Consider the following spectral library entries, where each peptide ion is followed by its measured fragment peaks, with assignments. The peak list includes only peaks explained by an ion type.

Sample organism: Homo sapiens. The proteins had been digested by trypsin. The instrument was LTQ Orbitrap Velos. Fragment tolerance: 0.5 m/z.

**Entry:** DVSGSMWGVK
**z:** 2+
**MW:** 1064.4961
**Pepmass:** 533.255
[187.0,18] = a2
[215.0,20] = b2
[302.1,6] = b3
[303.2,4] = y3
[426.2,7] = y8++
[428.1,1] = b5-H2O
[446.2,2] = b5
[489.3,4] = y4
[524.2,35] = p-H2O++
[559.2,1] = b6-H2O
[577.2,2] = b6
[620.3,4] = y5
[707.3,4] = y6
[708.3,1] = y6 isotope
[763.3,3] = b7
[764.4,13] = y7
[765.4,4] = y7 isotope
[820.3,1] = b8
[833.4,2] = y8-H2O
[851.4,100] = y8
[852.4,34] = y8 isotope
[901.3,1] = b9-H2O
[919.3,14] = b9
[920.3,4] = b9 isotope
Chance of being right: 0.99

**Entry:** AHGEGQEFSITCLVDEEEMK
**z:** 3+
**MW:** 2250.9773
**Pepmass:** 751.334
[278.2,7] = y2
[407.2,16] = y3
[528.6,6] = b10++
[536.1,21] = y4
[537.0,4] = y4 isotope
[570.3,8] = b11-H2O++
[579.2,9] = b11++
[598.8,12] = y10++
[621.8,10] = b12-H2O++
[630.7,11] = b12++
[665.2,16] = y5
[678.5,25] = b13-H2O++
[687.3,40] = b13++
[727.8,20] = b14-H2O++ or y19+++
[737.0,100] = b14++
[762.3,12] = y6-H2O
[780.4,95] = y6
[781.4,20] = y6 isotope
[794.5,37] = b15++
[849.9,4] = b16-H2O++
[858.9,14] = b16++
[861.3,6] = y7-H2O
[879.3,70] = y7
[880.3,23] = y7 isotope
[914.5,8] = b17-H2O++
[923.6,68] = b17++
[943.5,4] = b9
[987.8,11] = b18++
[992.5,26] = y8
[993.4,6] = y8 isotope
[1053.4,26] = b19++
[1056.5,10] = b10
[1095.4,17] = y9
[1096.5,8] = y9 isotope
[1196.5,17] = y10
[1197.6,5] = y10 isotope
Chance of being right: 0.99